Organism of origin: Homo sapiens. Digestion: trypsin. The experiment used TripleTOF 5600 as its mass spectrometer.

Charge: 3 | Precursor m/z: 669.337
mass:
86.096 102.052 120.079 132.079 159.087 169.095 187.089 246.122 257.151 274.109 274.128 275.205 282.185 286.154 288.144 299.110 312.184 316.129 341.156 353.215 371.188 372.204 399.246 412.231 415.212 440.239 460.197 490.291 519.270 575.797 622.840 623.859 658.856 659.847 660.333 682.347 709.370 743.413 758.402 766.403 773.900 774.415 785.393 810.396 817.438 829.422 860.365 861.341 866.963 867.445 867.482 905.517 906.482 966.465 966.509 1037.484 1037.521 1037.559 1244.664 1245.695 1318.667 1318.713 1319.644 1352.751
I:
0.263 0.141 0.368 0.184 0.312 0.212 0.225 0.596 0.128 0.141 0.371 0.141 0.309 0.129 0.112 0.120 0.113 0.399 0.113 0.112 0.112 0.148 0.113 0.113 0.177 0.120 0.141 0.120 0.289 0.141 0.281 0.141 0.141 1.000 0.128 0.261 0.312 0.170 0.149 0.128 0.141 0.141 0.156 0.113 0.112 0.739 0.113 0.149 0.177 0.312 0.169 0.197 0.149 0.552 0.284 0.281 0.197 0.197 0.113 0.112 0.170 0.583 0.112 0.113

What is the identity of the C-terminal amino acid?
Residue: arginine (R).

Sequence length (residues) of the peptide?
16 amino acid residues.

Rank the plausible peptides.
#1 SWWEVPAIAHFC[+57.0215]SLFR, 0.99

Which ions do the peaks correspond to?
682.35,y5
415.21,y6^2 +F
966.47,y7 +H
1037.48,y8 +A
575.80,y9^2 +I
1318.67,y11 +PA
659.85,y11^2
709.37,y12^2 +V
773.90,y13^2 +E
460.20,b3 +SWW
246.12,a2
282.19,int. PAI
86.10,imm(L/I)
120.08,imm(F)

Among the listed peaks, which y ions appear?
y5, y6, y7, y8, y9, y11, y12 and y13.

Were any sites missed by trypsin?
No, none.